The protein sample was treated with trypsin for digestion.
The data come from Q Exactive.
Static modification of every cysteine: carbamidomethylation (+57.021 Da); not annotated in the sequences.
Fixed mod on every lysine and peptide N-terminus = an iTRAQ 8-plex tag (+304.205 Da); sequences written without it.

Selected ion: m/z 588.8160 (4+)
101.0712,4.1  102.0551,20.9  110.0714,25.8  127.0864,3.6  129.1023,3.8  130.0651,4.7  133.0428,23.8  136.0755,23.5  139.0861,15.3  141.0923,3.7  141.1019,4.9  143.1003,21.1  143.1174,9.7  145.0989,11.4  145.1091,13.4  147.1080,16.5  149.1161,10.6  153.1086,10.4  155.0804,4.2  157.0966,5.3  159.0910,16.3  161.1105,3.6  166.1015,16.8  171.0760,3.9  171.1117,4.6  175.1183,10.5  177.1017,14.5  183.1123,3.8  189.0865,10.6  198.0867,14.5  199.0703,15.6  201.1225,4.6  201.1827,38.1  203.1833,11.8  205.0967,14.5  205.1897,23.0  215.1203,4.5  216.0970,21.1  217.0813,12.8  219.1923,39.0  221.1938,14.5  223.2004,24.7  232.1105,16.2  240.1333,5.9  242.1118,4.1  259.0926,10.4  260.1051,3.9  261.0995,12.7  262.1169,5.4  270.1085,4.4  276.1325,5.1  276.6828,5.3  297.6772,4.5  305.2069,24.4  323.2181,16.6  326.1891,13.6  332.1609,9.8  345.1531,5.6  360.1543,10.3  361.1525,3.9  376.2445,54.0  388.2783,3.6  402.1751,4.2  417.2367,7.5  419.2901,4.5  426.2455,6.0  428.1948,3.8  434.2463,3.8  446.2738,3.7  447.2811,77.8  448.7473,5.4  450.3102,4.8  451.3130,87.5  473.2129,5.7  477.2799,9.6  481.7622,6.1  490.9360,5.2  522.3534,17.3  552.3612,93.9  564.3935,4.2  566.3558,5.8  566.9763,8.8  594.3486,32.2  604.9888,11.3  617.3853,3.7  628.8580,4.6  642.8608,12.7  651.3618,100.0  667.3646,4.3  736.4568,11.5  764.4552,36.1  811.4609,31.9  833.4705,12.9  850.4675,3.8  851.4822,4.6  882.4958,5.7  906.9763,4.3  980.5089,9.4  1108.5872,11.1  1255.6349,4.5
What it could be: {"AAFGLSEAGFNTACVTK": "99%"}
PTMs: only the fixed ones; Chemical formula: C90[13C]14H166N26[15N]2O31S; Theoretical neutral mass: 2351.2405 Da; Intensity explained: 46%; Bonds covered: 13 of 16; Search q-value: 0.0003; Stretches of unproven order: A8-G9, N11-T12, C14-V15
What each peak is:
b4: 651.3618
y2: 552.3612
y1: 451.3130
b2: 447.2811
b1: 376.2445
b5: 764.4552
b3: 594.3486
y4: 811.4609
cleaved tag: 305.2069
C(cam) immonium: 133.0428
E immonium: 102.0551
b6-H2O: 833.4705
a5: 736.4568
b9: 1108.5872
b7: 980.5089
a3: 566.3558
y5: 882.4958
y2++: 276.6828
internal-AFG: 276.1325
b6: 851.4822
b10: 1255.6349
a2: 419.2901
internal-CVT: 361.1525